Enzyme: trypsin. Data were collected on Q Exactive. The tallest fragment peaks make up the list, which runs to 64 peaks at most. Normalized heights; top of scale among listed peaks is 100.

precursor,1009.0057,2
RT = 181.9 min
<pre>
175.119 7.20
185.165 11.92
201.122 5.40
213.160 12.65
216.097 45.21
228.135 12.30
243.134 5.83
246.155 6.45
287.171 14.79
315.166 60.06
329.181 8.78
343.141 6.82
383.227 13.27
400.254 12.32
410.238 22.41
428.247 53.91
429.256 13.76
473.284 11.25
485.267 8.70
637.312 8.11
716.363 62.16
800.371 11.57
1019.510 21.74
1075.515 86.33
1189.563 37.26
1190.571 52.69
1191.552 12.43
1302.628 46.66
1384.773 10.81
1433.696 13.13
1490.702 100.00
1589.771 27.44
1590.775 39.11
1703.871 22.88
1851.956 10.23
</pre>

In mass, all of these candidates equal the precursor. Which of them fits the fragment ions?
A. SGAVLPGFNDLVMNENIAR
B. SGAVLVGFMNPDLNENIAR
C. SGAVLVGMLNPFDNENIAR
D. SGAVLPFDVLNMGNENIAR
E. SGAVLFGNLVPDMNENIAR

The answer is C, SGAVLVGMLNPFDNENIAR. Matched b and y ions per candidate: 8 for A, 10 for B, 13 for C, 8 for D and 8 for E.

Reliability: good, 90%
Peak identities:
175.119 y(1)
185.165 internal-VL-28
213.160 internal-VL
216.097 b(3)
228.135 internal-LN
246.155 y(2)
287.171 a(4)
315.166 b(4)
400.254 a(5)
410.238 b(5)-18
428.247 b(5)
473.284 y(4)
716.363 y(6)
1075.515 y(9)
1189.563 y(10)
1190.571 y(10) M+1
1302.628 y(11)
1433.696 y(12)
1490.702 y(13)
1589.771 y(14)
1590.775 y(14) M+1